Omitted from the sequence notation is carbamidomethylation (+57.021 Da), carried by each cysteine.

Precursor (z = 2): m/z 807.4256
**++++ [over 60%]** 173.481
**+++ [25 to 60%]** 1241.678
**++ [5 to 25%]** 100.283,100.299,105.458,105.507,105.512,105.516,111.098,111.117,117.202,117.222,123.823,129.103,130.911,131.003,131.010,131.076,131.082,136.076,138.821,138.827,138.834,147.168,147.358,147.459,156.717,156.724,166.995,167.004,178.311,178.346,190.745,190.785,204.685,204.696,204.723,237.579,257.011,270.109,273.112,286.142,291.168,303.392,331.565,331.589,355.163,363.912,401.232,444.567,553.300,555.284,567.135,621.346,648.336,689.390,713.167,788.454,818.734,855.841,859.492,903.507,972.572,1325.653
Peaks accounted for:
y3: 291.17
y7: 689.39
y8: 788.45
y9: 859.49
y10: 972.57
y13: 1241.68
y13++: 621.35
b3: 286.14
y1-H2O: 129.10
b4-H2O: 355.16
Rank 1: GDLSPGDLAVVDIASGK
Confidence: 90%
Close rivals: none
Monoisotopic mass: 1612.8308 Da | Precursor error: +3.6 ppm | Matched intensity: 20% | Backbone bonds with an ion: 7 of 16 | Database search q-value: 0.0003 | Protein's organism: Nitratidesulfovibrio vulgaris | Order not shown by the fragments: G1-L3, P5-D7, V11-A14, S15-K17

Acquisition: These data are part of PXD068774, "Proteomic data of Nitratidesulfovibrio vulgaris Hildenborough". Taxonomy: Nitratidesulfovibrio vulgaris str. Hildenborough. The sample: strain: Hildenborough DSM 644; material: whole cell pellet; treatment: no sulfamethoxazole; dose: 0 µM; medium: hydrogen, acetate, sulfate; time: day 31, late stationary phase; extract: tryptic digest of crude extract. Digest: trypsin. Fragment spectra were generated by HCD and measured on Orbitrap Fusion.